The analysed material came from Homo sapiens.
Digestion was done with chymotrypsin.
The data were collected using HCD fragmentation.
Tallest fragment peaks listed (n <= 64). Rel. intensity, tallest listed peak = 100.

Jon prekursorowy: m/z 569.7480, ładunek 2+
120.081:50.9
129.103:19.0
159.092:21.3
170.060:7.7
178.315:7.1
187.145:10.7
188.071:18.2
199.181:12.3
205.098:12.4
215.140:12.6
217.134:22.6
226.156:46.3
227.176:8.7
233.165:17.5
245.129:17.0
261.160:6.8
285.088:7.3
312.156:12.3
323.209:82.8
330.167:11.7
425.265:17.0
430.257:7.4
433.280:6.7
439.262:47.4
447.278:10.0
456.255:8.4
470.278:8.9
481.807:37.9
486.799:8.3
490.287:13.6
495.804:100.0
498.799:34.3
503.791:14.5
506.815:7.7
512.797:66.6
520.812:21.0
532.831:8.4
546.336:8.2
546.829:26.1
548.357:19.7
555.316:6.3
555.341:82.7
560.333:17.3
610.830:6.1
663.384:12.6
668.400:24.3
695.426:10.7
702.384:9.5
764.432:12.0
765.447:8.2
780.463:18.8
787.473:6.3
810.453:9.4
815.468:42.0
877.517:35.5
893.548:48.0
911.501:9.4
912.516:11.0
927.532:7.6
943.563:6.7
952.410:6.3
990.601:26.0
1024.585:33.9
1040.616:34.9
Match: WDDM(ox)EKIW
Certainty: low
Peak annotations:
159.092 imm. W
205.098 y1+
952.410 y7+